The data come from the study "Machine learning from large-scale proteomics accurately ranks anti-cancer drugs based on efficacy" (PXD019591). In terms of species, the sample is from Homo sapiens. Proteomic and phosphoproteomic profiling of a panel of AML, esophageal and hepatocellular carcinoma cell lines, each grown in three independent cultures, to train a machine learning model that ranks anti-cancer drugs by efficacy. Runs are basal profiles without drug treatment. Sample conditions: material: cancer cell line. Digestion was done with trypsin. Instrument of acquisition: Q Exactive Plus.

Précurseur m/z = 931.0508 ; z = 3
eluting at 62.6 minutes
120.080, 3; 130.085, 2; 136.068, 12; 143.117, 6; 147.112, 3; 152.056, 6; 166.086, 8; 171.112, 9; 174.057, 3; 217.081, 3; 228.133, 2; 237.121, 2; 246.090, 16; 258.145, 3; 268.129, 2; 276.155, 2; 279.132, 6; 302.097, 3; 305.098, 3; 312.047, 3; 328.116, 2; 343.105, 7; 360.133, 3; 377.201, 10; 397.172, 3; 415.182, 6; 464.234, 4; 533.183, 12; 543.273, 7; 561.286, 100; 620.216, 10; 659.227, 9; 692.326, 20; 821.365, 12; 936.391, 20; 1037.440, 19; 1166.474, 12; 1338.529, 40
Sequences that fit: {"(+42.01)-MMNNSGYSDAGLGLGDETDEMPSTEK": "99%"}
PTMs: acetylation on the N-terminus
Calculated mass: 2790.1306 Da
Error: -0.0 ppm
Matched intensity: 86%
Cleavages seen: 15 of 25
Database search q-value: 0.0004
Precursor neutral mass: 2790.131 Da
Assigned peaks:
120.080, 3 = n/a; 130.085, 2 = y1-NH3+; 136.068, 12 = n/a; 143.117, 6 = internal-GL-CO; 147.112, 3 = y1+; 152.056, 6 = n/a; 166.086, 8 = n/a; 171.112, 9 = internal-GL; 174.057, 3 = b1+; 217.081, 3 = internal-TD; 228.133, 2 = internal-GLG; 237.121, 2 = n/a; 246.090, 16 = internal-MN; 258.145, 3 = y2-H2O+; 268.129, 2 = n/a; 276.155, 2 = y2+; 279.132, 6 = n/a; 302.097, 3 = internal-GDE; 305.098, 3 = b2+; 312.047, 3 = n/a; 328.116, 2 = n/a; 343.105, 7 = n/a; 360.133, 3 = internal-MNN; 377.201, 10 = y3+; 397.172, 3 = n/a; 415.182, 6 = internal-LGDE; 464.234, 4 = y4+; 533.183, 12 = b4+; 543.273, 7 = y5-H2O+; 561.286, 100 = y5+; 620.216, 10 = b5+; 659.227, 9 = b6-H2O+; 692.326, 20 = y6+; 821.365, 12 = y7+; 936.391, 20 = y8+; 1037.440, 19 = y9+; 1166.474, 12 = y10+; 1338.529, 40 = y12+